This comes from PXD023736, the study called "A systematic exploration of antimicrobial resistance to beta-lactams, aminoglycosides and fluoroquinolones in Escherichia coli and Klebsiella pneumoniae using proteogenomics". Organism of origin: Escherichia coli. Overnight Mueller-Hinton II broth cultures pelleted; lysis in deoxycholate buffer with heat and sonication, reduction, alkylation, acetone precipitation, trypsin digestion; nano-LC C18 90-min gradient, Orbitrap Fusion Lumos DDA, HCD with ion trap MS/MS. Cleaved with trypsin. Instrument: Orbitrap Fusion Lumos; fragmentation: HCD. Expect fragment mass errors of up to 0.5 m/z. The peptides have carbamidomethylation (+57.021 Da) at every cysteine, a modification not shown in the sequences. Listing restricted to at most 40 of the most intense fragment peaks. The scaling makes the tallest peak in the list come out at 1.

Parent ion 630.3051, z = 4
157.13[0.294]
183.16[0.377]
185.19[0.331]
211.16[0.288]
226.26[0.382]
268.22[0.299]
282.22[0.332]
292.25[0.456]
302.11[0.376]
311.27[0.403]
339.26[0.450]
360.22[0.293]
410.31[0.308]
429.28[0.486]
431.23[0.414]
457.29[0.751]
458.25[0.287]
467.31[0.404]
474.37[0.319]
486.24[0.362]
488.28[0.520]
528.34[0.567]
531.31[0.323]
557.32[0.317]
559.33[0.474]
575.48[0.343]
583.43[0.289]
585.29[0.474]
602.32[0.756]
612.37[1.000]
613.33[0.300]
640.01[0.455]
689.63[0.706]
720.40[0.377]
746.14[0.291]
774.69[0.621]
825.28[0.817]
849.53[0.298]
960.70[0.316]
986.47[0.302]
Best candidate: LADDALN(deam)GVTGLVEYHEHFNRF
Certainty: good
Mods: deamidation on N7 | Error: -0.5 ppm | Protein: Uncharacterized N-acetyltransferase YhbS (yhbS, P63419) | Neutral mass: 2517.191 Da
Peak labels:
- 825.28: y13++
- 774.69: y12++
- 720.40: y5
- 486.24: b5
- 575.48: y8++
- 185.19: b2
- 960.70: y16++
- 986.47: y7
- 849.53: y6
- 157.13: a2
- 746.14: y11++
- 583.43: y4